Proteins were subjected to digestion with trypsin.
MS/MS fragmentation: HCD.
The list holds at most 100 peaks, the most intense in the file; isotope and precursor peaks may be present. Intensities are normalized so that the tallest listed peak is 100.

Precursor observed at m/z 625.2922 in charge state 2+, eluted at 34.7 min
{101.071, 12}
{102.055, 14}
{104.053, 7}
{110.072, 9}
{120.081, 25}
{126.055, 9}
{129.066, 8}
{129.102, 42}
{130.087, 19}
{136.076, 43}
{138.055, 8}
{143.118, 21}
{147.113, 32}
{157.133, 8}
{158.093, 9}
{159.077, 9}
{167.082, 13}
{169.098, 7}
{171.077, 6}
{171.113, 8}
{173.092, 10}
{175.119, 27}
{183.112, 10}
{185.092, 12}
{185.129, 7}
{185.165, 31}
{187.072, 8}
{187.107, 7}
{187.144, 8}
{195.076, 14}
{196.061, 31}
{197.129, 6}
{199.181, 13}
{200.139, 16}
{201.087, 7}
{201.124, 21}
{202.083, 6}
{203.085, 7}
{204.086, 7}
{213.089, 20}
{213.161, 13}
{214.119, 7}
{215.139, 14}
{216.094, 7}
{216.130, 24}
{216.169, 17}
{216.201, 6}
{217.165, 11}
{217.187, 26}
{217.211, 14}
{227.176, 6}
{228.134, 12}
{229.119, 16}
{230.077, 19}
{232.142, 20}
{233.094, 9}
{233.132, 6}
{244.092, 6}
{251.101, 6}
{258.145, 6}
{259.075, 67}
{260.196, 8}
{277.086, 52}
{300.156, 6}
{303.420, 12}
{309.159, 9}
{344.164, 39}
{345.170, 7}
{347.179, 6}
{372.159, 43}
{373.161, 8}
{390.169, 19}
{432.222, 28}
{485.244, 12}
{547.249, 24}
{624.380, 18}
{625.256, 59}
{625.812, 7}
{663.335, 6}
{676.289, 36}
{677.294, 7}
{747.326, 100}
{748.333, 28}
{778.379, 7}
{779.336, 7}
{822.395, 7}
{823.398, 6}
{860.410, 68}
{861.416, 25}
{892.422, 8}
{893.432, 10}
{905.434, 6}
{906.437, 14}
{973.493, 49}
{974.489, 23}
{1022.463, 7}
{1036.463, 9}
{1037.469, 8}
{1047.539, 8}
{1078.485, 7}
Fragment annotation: a1 = 102.055; imm(M) = 104.053; y1-NH3 = 158.093; y1 = 175.119; b2-CH4SO = 213.089; y2 = 232.142; b2-H2O = 259.075; b2 = 277.086; b3-H2O = 372.159; b3-H2O M+1 = 373.161; b3 = 390.169; y4 = 432.222; b4-H2O = 485.244; y5 = 547.249; y6 = 676.289; y6 M+1 = 677.294; y7 = 747.326; y7 M+1 = 748.333; y8 = 860.410; y8 M+1 = 861.416; y9 = 973.493; y9 M+1 = 974.489
Possible identities:
- EM[Oxidation]ILAEN[Deamidated]AEGR: 0.99
PTMs: oxidation on M2 and deamidation on N7
Molecular formula: C50H84N14O21S
Precursor mass error: +3.4 ppm
Share of listed intensity explained: 41%
Bonds covered: 8 of 10
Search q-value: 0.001
Residues the ladder does not order: E1-M2, A8-E9